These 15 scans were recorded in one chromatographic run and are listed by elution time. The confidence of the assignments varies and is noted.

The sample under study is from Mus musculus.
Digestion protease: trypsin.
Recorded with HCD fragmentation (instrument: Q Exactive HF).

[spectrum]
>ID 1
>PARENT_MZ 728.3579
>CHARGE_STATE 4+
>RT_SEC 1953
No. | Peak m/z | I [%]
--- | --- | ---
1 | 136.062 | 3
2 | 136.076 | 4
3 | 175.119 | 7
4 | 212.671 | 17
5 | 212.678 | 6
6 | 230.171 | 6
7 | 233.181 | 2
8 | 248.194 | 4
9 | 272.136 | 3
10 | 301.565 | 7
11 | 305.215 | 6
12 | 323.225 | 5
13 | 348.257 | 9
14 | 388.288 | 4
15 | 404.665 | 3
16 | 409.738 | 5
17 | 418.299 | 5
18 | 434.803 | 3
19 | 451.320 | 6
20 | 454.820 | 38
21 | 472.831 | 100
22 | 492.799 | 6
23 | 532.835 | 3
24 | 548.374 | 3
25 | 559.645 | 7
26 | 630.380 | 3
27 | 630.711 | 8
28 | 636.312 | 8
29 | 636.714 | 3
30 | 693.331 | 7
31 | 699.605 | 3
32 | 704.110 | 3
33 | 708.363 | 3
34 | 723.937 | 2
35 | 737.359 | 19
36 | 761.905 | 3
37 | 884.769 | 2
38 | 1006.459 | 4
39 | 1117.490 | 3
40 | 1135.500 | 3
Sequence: (+304.21)-LREDNNK(+304.21)T(+79.97)DEGPDTPSYNR as its M+1 isotope
Match confidence: high, 85%
Close rivals: none
Modifications: a TMTpro tag on the N-terminus, a TMTpro tag on K7 and phosphorylation on T8 | Calculated monoisotopic mass: 2908.3849 Da | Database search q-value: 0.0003 | Source protein: Centrosomal protein of 170 kDa (Cep170, Q6A065)
Peak identities: y6 (737.359), y5 (636.312), y1 (175.119), tag ion (305.215), b4++ (409.738), b1 (418.299), immonium Y (136.076), y9 (1006.459), y10-H2O (1117.490), y10 (1135.500), y2-NH3 (272.136)

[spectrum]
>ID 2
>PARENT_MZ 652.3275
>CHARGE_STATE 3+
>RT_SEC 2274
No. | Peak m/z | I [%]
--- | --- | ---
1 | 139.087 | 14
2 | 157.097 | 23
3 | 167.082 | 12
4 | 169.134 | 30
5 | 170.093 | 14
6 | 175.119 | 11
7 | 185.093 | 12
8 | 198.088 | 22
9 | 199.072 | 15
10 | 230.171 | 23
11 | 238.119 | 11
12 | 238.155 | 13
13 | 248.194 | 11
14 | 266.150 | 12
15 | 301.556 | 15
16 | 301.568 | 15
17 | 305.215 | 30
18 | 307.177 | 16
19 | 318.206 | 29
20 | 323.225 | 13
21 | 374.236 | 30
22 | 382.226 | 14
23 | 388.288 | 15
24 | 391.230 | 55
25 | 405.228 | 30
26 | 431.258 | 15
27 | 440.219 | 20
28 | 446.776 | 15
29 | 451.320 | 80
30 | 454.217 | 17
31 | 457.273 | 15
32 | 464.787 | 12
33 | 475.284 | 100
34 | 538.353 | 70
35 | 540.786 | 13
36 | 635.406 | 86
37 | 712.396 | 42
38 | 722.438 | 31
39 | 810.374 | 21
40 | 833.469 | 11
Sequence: (+304.21)-ST(+79.97)PAS(+79.97)PVQSPSK(+304.21) as its M+1 isotope
Match confidence: low, 40%
Close rivals: (+304.21)-S(+79.97)TPAS(+79.97)PVQSPSK(+304.21) as its M+1 isotope, very low, 25%; (+304.21)-S(+79.97)T(+79.97)PASPVQSPSK(+304.21) as its M+1 isotope, very low, 15%
Peak identities, taking the likeliest candidate: y6++ (475.284), y3 (635.406), y1 (451.320), y2 (538.353), y4 (722.438), tag ion (305.215), y3++ (318.206), internal-SP-CO (157.097), b5-H3PO4 (810.374), internal-SP (185.093), internal-SP-H2O (167.082), y5-NH3 (833.469)

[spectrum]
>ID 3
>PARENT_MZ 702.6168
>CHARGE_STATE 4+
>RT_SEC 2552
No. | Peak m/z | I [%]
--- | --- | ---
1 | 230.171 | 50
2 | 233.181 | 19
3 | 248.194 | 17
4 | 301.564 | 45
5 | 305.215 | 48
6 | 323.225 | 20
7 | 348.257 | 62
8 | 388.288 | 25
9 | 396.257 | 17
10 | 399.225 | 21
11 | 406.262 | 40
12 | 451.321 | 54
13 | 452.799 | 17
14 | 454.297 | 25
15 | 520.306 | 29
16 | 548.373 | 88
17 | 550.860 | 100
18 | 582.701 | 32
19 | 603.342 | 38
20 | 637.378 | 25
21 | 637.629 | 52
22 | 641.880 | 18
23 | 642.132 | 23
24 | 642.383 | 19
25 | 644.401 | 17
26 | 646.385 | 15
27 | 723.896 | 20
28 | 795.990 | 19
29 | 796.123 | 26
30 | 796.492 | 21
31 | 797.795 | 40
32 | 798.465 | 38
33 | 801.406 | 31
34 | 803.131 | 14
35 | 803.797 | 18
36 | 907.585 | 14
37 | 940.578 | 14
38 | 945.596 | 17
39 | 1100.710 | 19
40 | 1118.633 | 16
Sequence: (+304.21)-TNTM(+15.99)N(+0.98)GS(+79.97)K(+304.21)S(+79.97)PVISRPK(+304.21) as its M+1 isotope
Match confidence: low, 60%
Close rivals: (+304.21)-TNT(+79.97)M(+15.99)NGSK(+304.21)S(+79.97)PVISRPK(+304.21) as its M+2 isotope, very low, 5%
Peak identities, taking the likeliest candidate: y7++ (550.860), y2 (548.373), y1 (451.321), tag ion (305.215), b1 (406.262), b3-H2O (603.342), b2 (520.306), y7 (1100.710), y5++ (452.799), y4++ (396.257)

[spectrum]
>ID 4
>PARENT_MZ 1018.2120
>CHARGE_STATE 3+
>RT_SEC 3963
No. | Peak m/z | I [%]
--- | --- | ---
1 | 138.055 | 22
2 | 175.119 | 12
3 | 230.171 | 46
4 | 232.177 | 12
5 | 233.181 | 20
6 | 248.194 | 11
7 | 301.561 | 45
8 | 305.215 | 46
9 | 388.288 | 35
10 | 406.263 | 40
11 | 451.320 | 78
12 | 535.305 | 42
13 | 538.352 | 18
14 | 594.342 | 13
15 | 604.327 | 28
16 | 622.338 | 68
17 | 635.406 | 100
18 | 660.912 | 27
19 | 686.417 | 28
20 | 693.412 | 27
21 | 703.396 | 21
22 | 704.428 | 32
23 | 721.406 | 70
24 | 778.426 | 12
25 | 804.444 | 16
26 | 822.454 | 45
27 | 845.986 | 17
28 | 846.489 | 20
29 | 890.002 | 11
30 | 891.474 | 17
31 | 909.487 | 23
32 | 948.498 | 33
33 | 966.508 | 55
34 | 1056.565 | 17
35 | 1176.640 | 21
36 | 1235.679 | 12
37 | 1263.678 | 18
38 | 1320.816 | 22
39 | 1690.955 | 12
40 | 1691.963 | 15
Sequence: (+304.21)-TESVTSGPLSPEGSPSK(+304.21)S(+79.97)PSK(+304.21) as its M+1 isotope
Match confidence: high, 95%
Close rivals: none
Modifications: a TMTpro tag on the N-terminus, a TMTpro tag on K17, phosphorylation on S18 and a TMTpro tag on K21 | Calculated monoisotopic mass: 3050.5995 Da | Source protein: Beta-adducin (Add2, Q9QYB8)
Peak identities: y3 (635.406), y1 (451.320), b4 (721.406), b3 (622.338), b7 (966.508), tag ion (305.215), b5 (822.454), b2 (535.305), b1 (406.263), b7-H2O (948.498), y4-H3PO4 (704.428), b3-H2O (604.327), a4 (693.412), y7-H3PO4++ (660.912), b6 (909.487), y7-H3PO4 (1320.816), b9 (1176.640), b4-H2O (703.396), y11-H3PO4++ isotope (846.489), b10 (1263.678), y2 (538.352), b6-H2O (891.474), y11-H3PO4++ (845.986), b5-H2O (804.444), y11-H3PO4 isotope (1691.963), a3 (594.342), a10 (1235.679), y11-H3PO4 (1690.955)

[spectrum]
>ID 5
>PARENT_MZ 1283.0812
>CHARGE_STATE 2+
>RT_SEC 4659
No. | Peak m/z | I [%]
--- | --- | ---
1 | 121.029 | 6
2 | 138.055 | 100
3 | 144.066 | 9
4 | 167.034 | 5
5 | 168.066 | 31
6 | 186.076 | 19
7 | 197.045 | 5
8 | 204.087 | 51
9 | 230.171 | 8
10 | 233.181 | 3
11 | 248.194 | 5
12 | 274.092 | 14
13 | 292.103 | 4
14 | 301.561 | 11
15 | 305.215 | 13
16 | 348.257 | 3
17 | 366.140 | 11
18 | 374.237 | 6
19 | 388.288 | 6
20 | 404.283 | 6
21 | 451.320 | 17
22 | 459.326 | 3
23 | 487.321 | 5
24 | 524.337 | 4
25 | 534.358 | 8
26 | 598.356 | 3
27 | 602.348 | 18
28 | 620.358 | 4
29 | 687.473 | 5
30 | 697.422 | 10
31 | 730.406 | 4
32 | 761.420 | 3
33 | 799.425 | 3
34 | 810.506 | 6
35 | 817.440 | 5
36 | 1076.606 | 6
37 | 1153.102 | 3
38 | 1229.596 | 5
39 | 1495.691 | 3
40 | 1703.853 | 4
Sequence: (+304.21)-S(+79.97)LDGASVS(+79.97)ENHEIYM(+15.99)K(+304.21) as its M+1 isotope
Match confidence: moderate, 75%
Close rivals: (+304.21)-S(+79.97)LDGASVSENHEIY(+79.97)M(+15.99)K(+304.21) as its M+1 isotope, very low, 5%
Peak identities, taking the likeliest candidate: b3-H3PO4 (602.348), y1 (451.320), tag ion (305.215), y3-CH4SO (697.422), y2-CH4SO (534.358), y4-CH4SO (810.506), y6-CH4SO (1076.606), b6-H3PO4 (817.440), b2-H3PO4 (487.321), b5-H3PO4 (730.406), y2 (598.356), y3 (761.420)

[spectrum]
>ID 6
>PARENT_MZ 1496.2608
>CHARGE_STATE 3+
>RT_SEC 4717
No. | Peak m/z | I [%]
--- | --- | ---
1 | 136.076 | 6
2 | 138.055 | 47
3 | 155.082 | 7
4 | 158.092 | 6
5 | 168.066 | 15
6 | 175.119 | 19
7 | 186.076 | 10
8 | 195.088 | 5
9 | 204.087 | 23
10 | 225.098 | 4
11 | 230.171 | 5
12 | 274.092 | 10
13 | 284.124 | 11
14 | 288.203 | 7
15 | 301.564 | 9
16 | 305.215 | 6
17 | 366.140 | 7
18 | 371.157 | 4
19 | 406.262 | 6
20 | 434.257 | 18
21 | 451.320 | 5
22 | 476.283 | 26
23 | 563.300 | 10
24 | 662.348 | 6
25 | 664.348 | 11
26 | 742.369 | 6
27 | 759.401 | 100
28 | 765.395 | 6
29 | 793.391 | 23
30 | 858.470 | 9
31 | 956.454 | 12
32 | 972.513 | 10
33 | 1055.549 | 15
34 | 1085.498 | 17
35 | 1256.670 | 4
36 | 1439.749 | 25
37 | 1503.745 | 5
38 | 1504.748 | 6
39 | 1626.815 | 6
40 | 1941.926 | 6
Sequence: (+304.21)-EETEYEYS(+79.97)GSEEEDDS(+79.97)HGEEGEPSSIM(+15.99)NVPGESTLR as its M+2 isotope
Match confidence: very low, 20%
Close rivals: (+304.21)-EETEYEYS(+79.97)GS(+79.97)EEEDDSHGEEGEPSSIM(+15.99)NVPGESTLR as its M+2 isotope, very low, 20%; (+304.21)-EETEYEYSGS(+79.97)EEEDDS(+79.97)HGEEGEPSSIM(+15.99)NVPGESTLR as its M+2 isotope, very low, 15%; (+304.21)-EETEYEY(+79.97)S(+79.97)GSEEEDDSHGEEGEPSSIM(+15.99)NVPGESTLR as its M+2 isotope, very low, 5%
Peak identities, taking the likeliest candidate: y7 (759.401), y4 (476.283), y14-CH4SO (1439.749), b4 (793.391), y1 (175.119), b1 (434.257), b6 (1085.498), y10-CH4SO (1055.549), b5 (956.454), internal-GEP (284.124), b3 (664.348), b2 (563.300), y9 (972.513), y8 (858.470), internal-PG (155.082), y2 (288.203), y7-NH3 (742.369), tag ion (305.215), a4 (765.395), a1 (406.262), immonium Y (136.076), y6 (662.348), y14 isotope (1504.748), y1-NH3 (158.092), internal-HG (195.088), y14 (1503.745), internal-GEPS (371.157)

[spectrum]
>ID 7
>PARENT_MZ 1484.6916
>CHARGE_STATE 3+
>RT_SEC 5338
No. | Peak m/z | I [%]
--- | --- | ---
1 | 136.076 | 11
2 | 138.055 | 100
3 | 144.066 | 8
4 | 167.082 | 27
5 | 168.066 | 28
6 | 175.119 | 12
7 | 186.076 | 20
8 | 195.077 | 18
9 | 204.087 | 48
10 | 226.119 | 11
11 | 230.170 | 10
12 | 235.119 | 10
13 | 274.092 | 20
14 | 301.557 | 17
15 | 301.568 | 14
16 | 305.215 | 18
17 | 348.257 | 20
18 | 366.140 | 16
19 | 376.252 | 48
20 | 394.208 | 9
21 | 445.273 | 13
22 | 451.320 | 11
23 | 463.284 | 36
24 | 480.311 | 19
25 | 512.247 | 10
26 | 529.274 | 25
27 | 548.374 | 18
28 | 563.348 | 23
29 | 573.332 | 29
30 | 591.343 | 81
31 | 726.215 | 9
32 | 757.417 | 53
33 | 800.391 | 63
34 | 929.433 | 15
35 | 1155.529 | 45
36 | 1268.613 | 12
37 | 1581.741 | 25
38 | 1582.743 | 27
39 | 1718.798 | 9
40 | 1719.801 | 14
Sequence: (+304.21)-ASQPS(+79.97)PPAQEAGYSTLAQSYTPDHPSELPEEPSSPQER as its M+2 isotope
Match confidence: high, 85%
Close rivals: none
Modifications: a TMTpro tag on the N-terminus and phosphorylation on S5 | Calculated monoisotopic mass: 4449.0247 Da | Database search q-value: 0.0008 | Source protein: Microtubule-associated protein 2 (Map2, P20357)
Peak identities: b3 (591.343), y7 (800.391), b5-H3PO4 (757.417), b1 (376.252), y10 (1155.529), b2 (463.284), b3-H2O (573.332), y14 isotope (1582.743), y14 (1581.741), y4 (529.274), a3 (563.348), a1 (348.257), tag ion (305.215), y8 (929.433), y15 isotope (1719.801), b2-H2O (445.273), y1 (175.119), y11 (1268.613), immonium Y (136.076), internal-QP (226.119), y4-NH3 (512.247), internal-HP (235.119), internal-PPAQ (394.208), y15 (1718.798)

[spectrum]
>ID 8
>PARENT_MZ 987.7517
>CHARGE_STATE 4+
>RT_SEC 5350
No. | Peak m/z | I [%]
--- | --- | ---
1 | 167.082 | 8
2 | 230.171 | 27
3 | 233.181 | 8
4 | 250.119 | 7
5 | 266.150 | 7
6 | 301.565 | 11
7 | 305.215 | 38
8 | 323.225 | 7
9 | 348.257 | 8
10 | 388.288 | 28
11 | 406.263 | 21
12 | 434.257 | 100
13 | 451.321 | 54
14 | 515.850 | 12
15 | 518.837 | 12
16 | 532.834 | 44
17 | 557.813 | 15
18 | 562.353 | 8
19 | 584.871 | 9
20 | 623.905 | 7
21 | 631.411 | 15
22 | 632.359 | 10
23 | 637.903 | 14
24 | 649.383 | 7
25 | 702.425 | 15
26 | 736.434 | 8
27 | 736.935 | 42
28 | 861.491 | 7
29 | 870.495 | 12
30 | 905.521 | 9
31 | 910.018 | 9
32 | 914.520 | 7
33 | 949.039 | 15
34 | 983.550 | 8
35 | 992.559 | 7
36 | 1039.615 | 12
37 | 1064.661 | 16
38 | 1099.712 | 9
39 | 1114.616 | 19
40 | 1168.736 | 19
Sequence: (+304.21)-EPTK(+304.21)PLES(+79.97)PTS(+79.97)PVSNETTSS(+79.97)FK(+304.21)K(+304.21)
Match confidence: very low, 30%
Close rivals: (+304.21)-EPTK(+304.21)PLES(+79.97)PTSPVS(+79.97)NETTSS(+79.97)FK(+304.21)K(+304.21), very low, 5%; (+304.21)-EPTK(+304.21)PLES(+79.97)PTSPVSNETTS(+79.97)S(+79.97)FK(+304.21)K(+304.21), very low, 5%; (+304.21)-EPTK(+304.21)PLES(+79.97)PTSPVSNET(+79.97)TSS(+79.97)FK(+304.21)K(+304.21), very low, 5%
Peak identities, taking the likeliest candidate: b1 (434.257), y1 (451.321), b4++ (532.834), b8-H3PO4++ (736.935), tag ion (305.215), a1 (406.263), b4 (1064.661), internal-PTK(+304.21) (631.411), b7++ (702.425), b6++ (637.903), y3++ (515.850), b3 (632.359), y4-H3PO4 (1099.712)

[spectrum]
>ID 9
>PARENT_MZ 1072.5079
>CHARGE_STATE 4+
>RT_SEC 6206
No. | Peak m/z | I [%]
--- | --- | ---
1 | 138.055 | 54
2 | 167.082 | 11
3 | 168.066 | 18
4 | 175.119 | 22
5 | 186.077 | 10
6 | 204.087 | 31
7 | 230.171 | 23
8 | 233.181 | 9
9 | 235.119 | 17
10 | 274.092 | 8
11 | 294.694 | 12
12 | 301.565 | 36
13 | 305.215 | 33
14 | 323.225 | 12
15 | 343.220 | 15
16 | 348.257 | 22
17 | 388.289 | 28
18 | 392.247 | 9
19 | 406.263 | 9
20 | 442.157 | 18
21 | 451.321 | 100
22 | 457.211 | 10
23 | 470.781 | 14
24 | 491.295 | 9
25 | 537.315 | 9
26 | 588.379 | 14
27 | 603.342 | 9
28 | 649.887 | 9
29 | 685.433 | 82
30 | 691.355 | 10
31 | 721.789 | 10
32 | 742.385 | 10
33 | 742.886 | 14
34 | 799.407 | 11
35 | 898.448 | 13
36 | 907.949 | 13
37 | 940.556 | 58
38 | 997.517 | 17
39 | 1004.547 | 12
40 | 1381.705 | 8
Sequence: (+304.21)-FRT(+79.97)PSELHNDNFSLS(+79.97)TIAEGSHPNDDPSAPHK(+304.21) as its M+1 isotope
Match confidence: very low, 20%
Close rivals: (+304.21)-FRT(+79.97)PSELHNDNFS(+79.97)LSTIAEGSHPNDDPSAPHK(+304.21) as its M+1 isotope, very low, 20%; (+304.21)-FRT(+79.97)PSELHNDNFSLSTIAEGS(+79.97)HPNDDPSAPHK(+304.21) as its M+1 isotope, very low, 15%; (+304.21)-FRT(+79.97)PSELHNDNFSLST(+79.97)IAEGSHPNDDPSAPHK(+304.21) as its M+1 isotope, very low, 15%
Peak identities, taking the likeliest candidate: y1 (451.321), y3 (685.433), y6 (940.556), tag ion (305.215), internal-PNDD (442.157), internal-HP (235.119), y3++ (343.220), y2 (588.379), b10-H3PO4++ isotope (742.886), y6++ (470.781), y2++ (294.694), b6-H3PO4 (1004.547), b11-H3PO4++ (799.407), y10++ (691.355), b10-H3PO4++ (742.385), y10 (1381.705)

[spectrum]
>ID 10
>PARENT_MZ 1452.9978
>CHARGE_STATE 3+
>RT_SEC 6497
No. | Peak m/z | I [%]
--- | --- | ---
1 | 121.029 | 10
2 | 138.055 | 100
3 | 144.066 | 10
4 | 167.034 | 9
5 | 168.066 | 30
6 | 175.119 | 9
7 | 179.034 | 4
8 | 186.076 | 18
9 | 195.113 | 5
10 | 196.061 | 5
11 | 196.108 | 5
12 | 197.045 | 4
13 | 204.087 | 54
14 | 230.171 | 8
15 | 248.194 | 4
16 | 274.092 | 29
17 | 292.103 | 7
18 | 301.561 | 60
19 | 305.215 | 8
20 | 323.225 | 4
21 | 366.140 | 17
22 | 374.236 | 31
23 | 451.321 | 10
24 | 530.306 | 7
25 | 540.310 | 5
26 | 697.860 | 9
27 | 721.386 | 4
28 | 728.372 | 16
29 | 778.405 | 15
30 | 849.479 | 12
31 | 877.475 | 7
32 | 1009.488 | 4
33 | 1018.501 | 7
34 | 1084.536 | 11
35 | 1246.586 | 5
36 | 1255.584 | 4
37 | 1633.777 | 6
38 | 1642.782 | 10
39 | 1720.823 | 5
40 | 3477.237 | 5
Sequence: (+304.21)-S(+79.97)PSYGVPSAPPTLEGS(+79.97)AEEPFPGGGEGPRPGPSSEQLNR as its M+1 isotope
Match confidence: very low, 25%
Close rivals: (+304.21)-S(+79.97)PSYGVPS(+79.97)APPTLEGSAEEPFPGGGEGPRPGPSSEQLNR as its M+1 isotope, very low, 20%; (+304.21)-S(+79.97)PSYGVPSAPPT(+79.97)LEGSAEEPFPGGGEGPRPGPSSEQLNR as its M+1 isotope, very low, 15%
Peak identities, taking the likeliest candidate: y6-H2O (728.372), b5-H3PO4 (778.405), y10 (1084.536), y13++ (697.860), y1 (175.119), tag ion (305.215), y4 (530.306), b6-H3PO4 (877.475), y20++ (1018.501), y20-H2O++ (1009.488), b4-H3PO4 (721.386)

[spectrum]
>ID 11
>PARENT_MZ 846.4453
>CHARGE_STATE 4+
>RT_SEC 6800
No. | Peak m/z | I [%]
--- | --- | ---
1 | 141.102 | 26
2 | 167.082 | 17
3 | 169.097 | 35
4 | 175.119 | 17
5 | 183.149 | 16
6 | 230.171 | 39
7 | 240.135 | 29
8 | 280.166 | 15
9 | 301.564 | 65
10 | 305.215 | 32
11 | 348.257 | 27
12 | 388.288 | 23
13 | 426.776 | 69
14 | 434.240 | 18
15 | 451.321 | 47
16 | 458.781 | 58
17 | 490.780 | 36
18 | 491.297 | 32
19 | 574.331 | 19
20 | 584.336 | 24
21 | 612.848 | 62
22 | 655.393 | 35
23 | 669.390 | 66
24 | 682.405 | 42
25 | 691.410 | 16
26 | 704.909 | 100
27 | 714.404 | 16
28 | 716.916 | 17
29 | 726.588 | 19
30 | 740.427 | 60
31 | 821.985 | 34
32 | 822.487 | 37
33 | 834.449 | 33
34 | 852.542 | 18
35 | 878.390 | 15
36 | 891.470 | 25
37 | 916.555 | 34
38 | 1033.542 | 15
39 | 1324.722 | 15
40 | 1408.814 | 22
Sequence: (+304.21)-K(+304.21)DEWGLAAPIS(+79.97)PGPLT(+79.97)PM(+15.99)REK(+304.21) as its M+1 isotope
Match confidence: very high, 99%
Close rivals: none
Modifications: a TMTpro tag on the N-terminus, a TMTpro tag on K1, phosphorylation on S11, phosphorylation on T16, oxidation on M18 and a TMTpro tag on K21 | Calculated monoisotopic mass: 3380.7427 Da | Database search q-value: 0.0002 | Source protein: Microtubule-associated protein 2 (Map2, P20357)
Peak identities: b7++ (704.909), b2++ (426.776), b6++ (669.390), b5++ (612.848), b8++ (740.427), y5-CH4SO++ (458.781), y1 (451.321), y5++ (490.780), internal-AP (169.097), y5-CH4SO (916.555), b3++ (491.297), tag ion (305.215), internal-AAP (240.135), internal-AP-CO (141.102), b4++ (584.336), b7 (1408.814), b2 (852.542), y10-H3PO4++ (714.404)

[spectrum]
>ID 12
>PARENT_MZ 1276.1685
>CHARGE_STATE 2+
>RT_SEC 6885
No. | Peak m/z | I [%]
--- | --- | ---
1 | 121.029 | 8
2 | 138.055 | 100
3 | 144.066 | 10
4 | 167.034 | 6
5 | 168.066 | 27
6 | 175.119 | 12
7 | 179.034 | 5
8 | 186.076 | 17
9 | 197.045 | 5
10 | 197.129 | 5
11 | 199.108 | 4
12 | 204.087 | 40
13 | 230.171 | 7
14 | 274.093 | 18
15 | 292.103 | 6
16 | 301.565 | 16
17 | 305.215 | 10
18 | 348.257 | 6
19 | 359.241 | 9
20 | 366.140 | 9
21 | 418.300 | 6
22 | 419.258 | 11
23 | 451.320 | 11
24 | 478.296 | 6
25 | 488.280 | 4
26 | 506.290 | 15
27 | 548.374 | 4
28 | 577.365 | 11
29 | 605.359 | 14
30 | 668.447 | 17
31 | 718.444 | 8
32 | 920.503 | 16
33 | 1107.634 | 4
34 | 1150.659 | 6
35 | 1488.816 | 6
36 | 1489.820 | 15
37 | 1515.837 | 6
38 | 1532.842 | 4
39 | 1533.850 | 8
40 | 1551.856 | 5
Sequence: (+304.21)-NSVLSDPGLDSPQTS(+79.97)PVILAR as its M+1 isotope
Match confidence: low, 55%
Close rivals: (+304.21)-NSVLSDPGLDS(+79.97)PQTSPVILAR as its M+1 isotope, very low, 30%
Source protein: Rho guanine nucleotide exchange factor 11 (Arhgef11, Q68FM7)
Peak identities, taking the likeliest candidate: y6 (668.447), b6 (920.503), b2 (506.290), b3 (605.359), y1 (175.119), b1 (419.258), a3 (577.365), tag ion (305.215), y3 (359.241), y15-H3PO4 isotope (1533.850), b4 (718.444), y11-H3PO4 (1150.659), a2 (478.296), b2-H2O (488.280), y15-H3PO4 (1532.842)

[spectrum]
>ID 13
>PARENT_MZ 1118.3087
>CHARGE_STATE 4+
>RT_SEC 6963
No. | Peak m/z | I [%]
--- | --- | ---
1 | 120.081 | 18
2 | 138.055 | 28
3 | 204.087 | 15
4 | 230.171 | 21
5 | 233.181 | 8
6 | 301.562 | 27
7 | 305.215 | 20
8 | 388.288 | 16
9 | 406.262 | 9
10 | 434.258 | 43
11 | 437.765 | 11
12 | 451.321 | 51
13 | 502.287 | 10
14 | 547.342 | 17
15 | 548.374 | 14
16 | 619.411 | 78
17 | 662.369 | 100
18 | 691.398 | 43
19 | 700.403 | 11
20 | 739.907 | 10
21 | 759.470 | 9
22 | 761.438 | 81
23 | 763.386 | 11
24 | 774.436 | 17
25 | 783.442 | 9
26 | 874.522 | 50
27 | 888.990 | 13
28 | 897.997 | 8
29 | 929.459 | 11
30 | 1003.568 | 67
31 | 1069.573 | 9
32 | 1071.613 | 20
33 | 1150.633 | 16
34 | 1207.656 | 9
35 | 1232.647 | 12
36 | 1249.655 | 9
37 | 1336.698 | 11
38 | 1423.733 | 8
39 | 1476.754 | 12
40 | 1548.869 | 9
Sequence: (+304.21)-EIDVLEFGESAPAAS(+79.97)K(+304.21)ENSAAPSPGRPQSAS(+79.97)PAK(+304.21) as its M+2 isotope
Match confidence: low, 50%
Close rivals: (+304.21)-EIDVLEFGESAPAASK(+304.21)ENS(+79.97)AAPSPGRPQSAS(+79.97)PAK(+304.21) as its M+2 isotope, very low, 15%; (+304.21)-EIDVLEFGESAPAAS(+79.97)K(+304.21)EN(+0.98)SAAPSPGRPQS(+79.97)ASPAK(+304.21) as its M+1 isotope, very low, 10%; (+304.21)-EIDVLEFGES(+79.97)APAASK(+304.21)ENSAAPSPGRPQSAS(+79.97)PAK(+304.21) as its M+2 isotope, very low, 10%
Source protein: Paralemmin-1 (Palm, Q9Z0P4)
Peak identities, taking the likeliest candidate: b3 (662.369), b4 (761.438), y3 (619.411), b6 (1003.568), y1 (451.321), b5 (874.522), b1 (434.258), y11-H3PO4++ (691.398), tag ion (305.215), y8-H3PO4 (1071.613), immonium F (120.081), b2 (547.342), b7 (1150.633), b11-H2O (1476.754), b9 (1336.698), y5-H3PO4 (759.470), b8 (1207.656), y13-H3PO4++ (783.442), a1 (406.262), y16-H3PO4++ (897.997), b10 (1423.733)

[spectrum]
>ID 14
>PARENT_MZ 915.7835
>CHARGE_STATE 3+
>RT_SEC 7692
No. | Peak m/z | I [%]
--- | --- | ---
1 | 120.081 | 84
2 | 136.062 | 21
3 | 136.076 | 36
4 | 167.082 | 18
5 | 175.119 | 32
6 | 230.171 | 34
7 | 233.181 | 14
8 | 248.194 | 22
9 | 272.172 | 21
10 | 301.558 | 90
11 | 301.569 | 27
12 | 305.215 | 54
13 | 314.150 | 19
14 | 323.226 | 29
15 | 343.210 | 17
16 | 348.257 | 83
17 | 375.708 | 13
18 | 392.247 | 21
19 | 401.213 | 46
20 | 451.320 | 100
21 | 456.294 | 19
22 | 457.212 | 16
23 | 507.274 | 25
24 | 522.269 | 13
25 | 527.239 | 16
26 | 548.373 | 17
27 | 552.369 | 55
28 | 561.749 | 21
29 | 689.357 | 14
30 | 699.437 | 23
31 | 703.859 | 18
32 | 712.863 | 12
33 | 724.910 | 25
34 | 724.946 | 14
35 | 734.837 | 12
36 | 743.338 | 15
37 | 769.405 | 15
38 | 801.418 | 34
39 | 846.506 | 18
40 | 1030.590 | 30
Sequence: (+304.21)-SDS(+79.97)RS(+79.97)PGSISYLPSFFTK(+304.21) as its M+1 isotope
Match confidence: very low, 20%
Close rivals: (+304.21)-SDSRS(+79.97)PGSIS(+79.97)YLPSFFTK(+304.21) as its M+1 isotope, very low, 15%; (+304.21)-SDSRS(+79.97)PGS(+79.97)ISYLPSFFTK(+304.21) as its M+1 isotope, very low, 15%; (+304.21)-SDSRS(+79.97)PGSISY(+79.97)LPSFFTK(+304.21) as its M+1 isotope, very low, 15%
Peak identities, taking the likeliest candidate: y1 (451.320), immonium F (120.081), y2 (552.369), tag ion (305.215), immonium Y (136.076), y6 (1030.590), b2 (507.274), y3 (699.437), b1 (392.247), y4 (846.506), b7-H3PO4++ (527.239)

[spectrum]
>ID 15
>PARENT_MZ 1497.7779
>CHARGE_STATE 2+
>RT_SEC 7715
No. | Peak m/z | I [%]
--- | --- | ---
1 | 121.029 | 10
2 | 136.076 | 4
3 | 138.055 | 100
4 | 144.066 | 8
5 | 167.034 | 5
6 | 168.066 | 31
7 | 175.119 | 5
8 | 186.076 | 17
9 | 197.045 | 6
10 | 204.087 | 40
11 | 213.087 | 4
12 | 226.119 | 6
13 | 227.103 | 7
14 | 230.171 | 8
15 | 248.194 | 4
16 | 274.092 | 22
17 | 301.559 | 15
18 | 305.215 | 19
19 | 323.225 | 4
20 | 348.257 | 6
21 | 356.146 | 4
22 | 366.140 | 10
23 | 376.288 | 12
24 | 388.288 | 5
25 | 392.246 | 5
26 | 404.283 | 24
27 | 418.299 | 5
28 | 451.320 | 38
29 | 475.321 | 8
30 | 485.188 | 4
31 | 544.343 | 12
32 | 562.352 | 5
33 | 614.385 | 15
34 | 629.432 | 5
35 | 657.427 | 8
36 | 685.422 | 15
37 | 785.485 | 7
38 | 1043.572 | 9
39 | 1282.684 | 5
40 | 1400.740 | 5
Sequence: (+304.21)-VAS(+79.97)LQEELQDITPEEEIAYK(+304.21) as its M+1 isotope
Match confidence: high, 85%
Close rivals: none
Modifications: a TMTpro tag on the N-terminus, phosphorylation on S3 and a TMTpro tag on K20 | Calculated monoisotopic mass: 2992.5179 Da | Source protein: Ankyrin repeat domain-containing protein 34B (Ankrd34b, Q3UUF8)
Peak identities: y1 (451.320), b1 (404.283), tag ion (305.215), y2 (614.385), y3 (685.422), a1 (376.288), b3-H3PO4 (544.343), b7-H3PO4 (1043.572), b2 (475.321), b4-H3PO4 (657.427), b5-H3PO4 (785.485), y8 (1282.684), immonium Y (136.076), internal-PEE (356.146), internal-PEEE (485.188)